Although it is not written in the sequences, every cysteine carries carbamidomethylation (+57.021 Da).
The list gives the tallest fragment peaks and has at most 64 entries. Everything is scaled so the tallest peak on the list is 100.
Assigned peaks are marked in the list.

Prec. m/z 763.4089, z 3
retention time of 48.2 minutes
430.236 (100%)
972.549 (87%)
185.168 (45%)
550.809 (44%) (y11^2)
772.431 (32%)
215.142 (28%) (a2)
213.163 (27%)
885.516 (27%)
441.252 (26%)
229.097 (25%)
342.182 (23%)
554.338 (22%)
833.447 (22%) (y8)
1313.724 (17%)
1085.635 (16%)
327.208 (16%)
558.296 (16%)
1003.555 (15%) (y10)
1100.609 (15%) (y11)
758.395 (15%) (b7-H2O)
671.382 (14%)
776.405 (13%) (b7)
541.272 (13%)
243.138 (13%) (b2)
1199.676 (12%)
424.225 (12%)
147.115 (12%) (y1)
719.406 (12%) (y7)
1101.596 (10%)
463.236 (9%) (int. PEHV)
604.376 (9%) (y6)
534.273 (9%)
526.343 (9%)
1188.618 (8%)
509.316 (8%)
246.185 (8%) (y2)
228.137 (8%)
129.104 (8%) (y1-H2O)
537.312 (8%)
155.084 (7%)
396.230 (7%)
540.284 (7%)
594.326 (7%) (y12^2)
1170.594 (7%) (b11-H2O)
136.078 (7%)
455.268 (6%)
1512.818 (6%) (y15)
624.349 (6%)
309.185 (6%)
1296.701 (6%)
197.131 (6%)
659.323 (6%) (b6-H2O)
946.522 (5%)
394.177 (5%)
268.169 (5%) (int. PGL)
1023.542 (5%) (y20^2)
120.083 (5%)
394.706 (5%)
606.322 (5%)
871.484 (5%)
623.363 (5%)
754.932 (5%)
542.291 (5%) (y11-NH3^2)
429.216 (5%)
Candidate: EIAPEHVPLDSPGLNDTSGIVK (secure)
Monoisotopic mass: 2287.1696 Da
Precursor error: +15.4 ppm
Matched intensity: 28%
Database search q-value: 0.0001
Species: Brochothrix thermosphacta
Precursor neutral mass: 2287.205 Da
Order taken from the database: E1-I2, A3-V7, P8-D10, G13-L14, T17-I20
Probably mixed in: VINNLSLTIQPGEK (2+), giving b2 213.163, b3 327.208, y4 430.236, b4 441.252, b5 554.338, y5 558.296, y6 671.382, y7 772.431, y8 885.516, y9 972.549, y10 1085.635, y11 1199.676, y12 1313.724

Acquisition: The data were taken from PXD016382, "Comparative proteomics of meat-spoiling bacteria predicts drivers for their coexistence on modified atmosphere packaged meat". Recorded for this sample: material: bacterial cells; medium: meat simulation medium; time: exponential growth phase. The protease here was trypsin. The fragmentation method was HCD, and the measurements were made on Q Exactive HF-X.